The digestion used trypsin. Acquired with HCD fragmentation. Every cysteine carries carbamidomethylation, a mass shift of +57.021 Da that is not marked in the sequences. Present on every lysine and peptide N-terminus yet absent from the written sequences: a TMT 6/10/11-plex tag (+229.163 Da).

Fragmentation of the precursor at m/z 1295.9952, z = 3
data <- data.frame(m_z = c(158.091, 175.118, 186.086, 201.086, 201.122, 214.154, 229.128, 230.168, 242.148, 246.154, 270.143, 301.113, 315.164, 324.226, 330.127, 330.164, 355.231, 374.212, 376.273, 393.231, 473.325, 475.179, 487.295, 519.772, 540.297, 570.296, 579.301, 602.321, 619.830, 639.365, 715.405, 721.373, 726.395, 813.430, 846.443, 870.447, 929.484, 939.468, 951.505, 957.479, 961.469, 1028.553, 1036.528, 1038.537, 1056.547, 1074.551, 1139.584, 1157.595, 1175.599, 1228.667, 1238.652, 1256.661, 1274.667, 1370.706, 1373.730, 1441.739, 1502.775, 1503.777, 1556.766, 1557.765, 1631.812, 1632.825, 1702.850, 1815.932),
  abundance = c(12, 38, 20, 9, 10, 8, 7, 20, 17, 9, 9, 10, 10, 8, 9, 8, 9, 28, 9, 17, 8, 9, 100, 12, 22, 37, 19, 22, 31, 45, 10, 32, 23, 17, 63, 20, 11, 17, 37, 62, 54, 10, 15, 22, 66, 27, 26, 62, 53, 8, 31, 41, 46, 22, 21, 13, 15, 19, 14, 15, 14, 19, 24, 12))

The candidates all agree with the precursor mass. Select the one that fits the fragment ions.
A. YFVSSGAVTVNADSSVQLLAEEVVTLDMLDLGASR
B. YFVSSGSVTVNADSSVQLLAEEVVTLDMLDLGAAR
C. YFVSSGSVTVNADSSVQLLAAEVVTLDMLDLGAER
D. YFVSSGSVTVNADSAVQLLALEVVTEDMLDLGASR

The answer is B.

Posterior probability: 0.99
Peak assignments:
y5: 487.30
b8: 1056.55
y8: 846.44
b9: 1157.60
b7: 957.48
y9: 961.47
y11: 1175.60
y12: 1274.67
b3: 639.37
b10: 1256.66
y1: 175.12
b10-18: 1238.65
y4: 374.21
y10: 1074.55
b9-18: 1139.58
y16: 1702.85
b4: 726.40
y6: 602.32
b2: 540.30
b8-18: 1038.54
b11: 1370.71
y13: 1373.73
b6: 870.45
int(NA): 186.09
cleaved tag: 230.17
y15 isotope: 1632.83
y11-18^2: 579.30
y14 isotope: 1503.78
b1: 393.23
b5: 813.43
int(QL): 242.15
b7-18: 939.47
b13 isotope: 1557.77
y14: 1502.78
y15: 1631.81
b13: 1556.77
b12: 1441.74
y1-17: 158.09
y17: 1815.93
a7: 929.48
int(NAD): 301.11
a8: 1028.55
y7: 715.41
int(VT): 201.12
int(TVN): 315.16
int(AEE): 330.13
int(DMLD): 475.18
int(QLL): 355.23
int(AE): 201.09
y2: 246.15
int(QL-28): 214.15
a10: 1228.67
int(TLD): 330.16
y2-17: 229.13